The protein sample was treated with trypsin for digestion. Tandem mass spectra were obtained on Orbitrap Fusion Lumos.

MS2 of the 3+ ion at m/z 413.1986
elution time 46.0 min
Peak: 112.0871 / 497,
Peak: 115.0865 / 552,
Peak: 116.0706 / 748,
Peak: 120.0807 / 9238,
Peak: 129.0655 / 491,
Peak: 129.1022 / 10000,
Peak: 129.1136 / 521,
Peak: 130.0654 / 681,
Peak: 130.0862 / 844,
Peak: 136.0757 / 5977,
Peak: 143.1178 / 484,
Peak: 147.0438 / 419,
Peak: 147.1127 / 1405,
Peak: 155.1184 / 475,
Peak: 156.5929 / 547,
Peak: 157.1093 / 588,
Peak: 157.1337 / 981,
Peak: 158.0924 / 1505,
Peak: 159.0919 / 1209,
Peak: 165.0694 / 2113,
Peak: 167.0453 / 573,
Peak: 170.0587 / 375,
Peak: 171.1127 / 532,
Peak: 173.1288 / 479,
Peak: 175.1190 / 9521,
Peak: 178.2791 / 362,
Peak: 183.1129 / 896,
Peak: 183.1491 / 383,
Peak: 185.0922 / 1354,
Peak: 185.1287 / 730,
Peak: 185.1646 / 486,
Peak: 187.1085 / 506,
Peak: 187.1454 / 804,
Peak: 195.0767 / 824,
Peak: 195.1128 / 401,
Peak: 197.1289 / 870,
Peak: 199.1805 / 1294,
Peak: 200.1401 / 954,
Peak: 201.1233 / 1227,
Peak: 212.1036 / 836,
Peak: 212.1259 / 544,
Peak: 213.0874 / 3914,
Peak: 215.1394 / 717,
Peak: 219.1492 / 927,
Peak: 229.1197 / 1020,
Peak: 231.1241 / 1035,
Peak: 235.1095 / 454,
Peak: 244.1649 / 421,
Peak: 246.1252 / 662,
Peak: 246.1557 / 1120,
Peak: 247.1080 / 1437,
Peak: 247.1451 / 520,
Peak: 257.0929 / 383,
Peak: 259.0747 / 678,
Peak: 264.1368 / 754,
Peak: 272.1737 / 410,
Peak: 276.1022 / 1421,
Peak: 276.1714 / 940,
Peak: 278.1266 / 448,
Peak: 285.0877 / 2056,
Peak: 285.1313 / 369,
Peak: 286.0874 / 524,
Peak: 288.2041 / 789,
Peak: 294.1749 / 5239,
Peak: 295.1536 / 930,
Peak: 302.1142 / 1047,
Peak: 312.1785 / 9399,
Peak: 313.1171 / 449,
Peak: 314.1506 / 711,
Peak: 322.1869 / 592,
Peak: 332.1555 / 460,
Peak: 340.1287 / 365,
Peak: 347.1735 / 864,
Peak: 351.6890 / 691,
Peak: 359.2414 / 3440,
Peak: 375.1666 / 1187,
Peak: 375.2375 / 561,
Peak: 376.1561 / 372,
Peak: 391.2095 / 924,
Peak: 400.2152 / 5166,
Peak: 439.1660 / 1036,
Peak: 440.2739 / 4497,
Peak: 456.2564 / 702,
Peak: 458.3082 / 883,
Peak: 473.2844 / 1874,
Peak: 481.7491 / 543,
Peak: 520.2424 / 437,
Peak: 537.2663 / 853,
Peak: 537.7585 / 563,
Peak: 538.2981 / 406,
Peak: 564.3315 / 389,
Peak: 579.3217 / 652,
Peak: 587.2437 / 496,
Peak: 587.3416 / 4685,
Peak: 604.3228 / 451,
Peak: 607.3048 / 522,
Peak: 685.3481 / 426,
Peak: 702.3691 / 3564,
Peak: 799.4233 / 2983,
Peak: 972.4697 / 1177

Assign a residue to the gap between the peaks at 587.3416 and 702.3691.
Difference 115.0275, in line with aspartate (D) (residue mass 115.0269).

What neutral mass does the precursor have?
First m/z − 1.00728, then × 3: 1236.574 Da.

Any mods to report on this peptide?
Yes. Present: oxidation on M1.

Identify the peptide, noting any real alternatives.
1. M(ox)QYPDFKHR (0.99)

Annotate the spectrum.
112.0871 = imm(R-NH3), 120.0807 = imm(F), 129.1136 = imm(R), 136.0757 = imm(Y), 156.5929 = y2^2+, 157.1093 = y1-H2O, 158.0924 = y1-NH3, 175.1190 = y1, 185.0922 = int(PD-CO), 212.1036 = b2-CH4SO, 212.1259 = y3-NH3^2+, 213.0874 = int(PD), 259.0747 = b2-NH3, 276.1022 = b2, 276.1714 = int(FK), 294.1749 = y4^2+, 295.1536 = y2-NH3, 312.1785 = y2, 351.6890 = y5^2+, 375.1666 = b3-CH4SO, 391.2095 = y6-H2O^2+, 400.2152 = y6^2+, 439.1660 = b3, 440.2739 = y3, 481.7491 = y7^2+, 537.2663 = y8-NH3^2+, 587.2437 = b5-CH4SO, 587.3416 = y4, 685.3481 = y5-NH3, 702.3691 = y5, 799.4233 = y6

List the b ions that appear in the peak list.
b2 and b3.

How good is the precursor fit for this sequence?
A theoretical m/z of 413.1976 puts the error at +2.4 ppm.